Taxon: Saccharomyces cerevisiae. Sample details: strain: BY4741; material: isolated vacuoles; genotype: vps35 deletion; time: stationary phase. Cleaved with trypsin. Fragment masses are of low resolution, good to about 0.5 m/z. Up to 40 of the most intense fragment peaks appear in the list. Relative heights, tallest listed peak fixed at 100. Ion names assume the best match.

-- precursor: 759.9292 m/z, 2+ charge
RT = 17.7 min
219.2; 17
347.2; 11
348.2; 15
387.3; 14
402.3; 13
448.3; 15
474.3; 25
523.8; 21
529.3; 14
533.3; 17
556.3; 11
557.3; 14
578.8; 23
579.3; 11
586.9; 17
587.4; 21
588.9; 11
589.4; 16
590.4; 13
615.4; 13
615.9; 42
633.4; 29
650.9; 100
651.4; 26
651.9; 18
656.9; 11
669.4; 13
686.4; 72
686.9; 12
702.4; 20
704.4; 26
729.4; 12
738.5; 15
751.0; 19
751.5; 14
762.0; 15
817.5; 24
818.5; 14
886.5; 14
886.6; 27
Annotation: 219.2 is b_2, 347.2 is b_4, 448.3 is b_5, 474.3 is y_4, 586.9 is y_10(2+), 589.4 is y_5, 615.4 is b_6-18, 633.4 is b_6, 650.9 is y_12(2+), 686.4 is y_13(2+) or b_7-18, 702.4 is y_6, 704.4 is b_7, 751.0 is precursor-18(2+), 817.5 is b_8, 818.5 is b_8 M+1, 886.6 is y_8
Assignment: FAAGTK[Carbamidomethyl]ALLDEVVK (prob. 0.90)
Mods: carbamidomethylation on K6
Precursor mass error: -1.0 ppm
Matched intensity: 53%
Bonds covered: 8 of 13
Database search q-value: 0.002
Protein: Phosphoglycerate kinase (PGK1, P00560)
Observed mass: 1517.844 Da